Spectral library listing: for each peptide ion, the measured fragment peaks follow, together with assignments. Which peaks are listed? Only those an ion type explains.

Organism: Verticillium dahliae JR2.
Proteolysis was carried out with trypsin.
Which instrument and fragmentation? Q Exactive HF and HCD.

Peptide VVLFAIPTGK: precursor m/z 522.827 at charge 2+
84.081 2 K-NH3 immonium
86.097 31 L/I immonium
120.081 26 F immonium
129.102 4 y1-H2O
147.113 1 y1
171.114 2 int PT-CO
171.149 88 a2
185.165 4 int VL-CO
186.123 1 y2-H2O
199.108 3 int PT
199.144 67 b2
204.135 13 y2
213.159 4 int VL
219.114 2 int FA
233.165 17 int LF-CO
256.130 1 int PTG
261.160 12 int LF
287.175 1 y3-H2O
305.182 5 y3
312.228 9 b3
332.198 20 int LFA
358.211 1 y7-H2O++
384.224 12 y4-H2O
402.235 100 y4
429.249 1 int FAIP
431.265 2 int VLFA
497.312 2 y5-H2O
515.321 10 y5
586.357 19 y6
733.426 18 y7
846.510 14 y8
ID confidence: 99%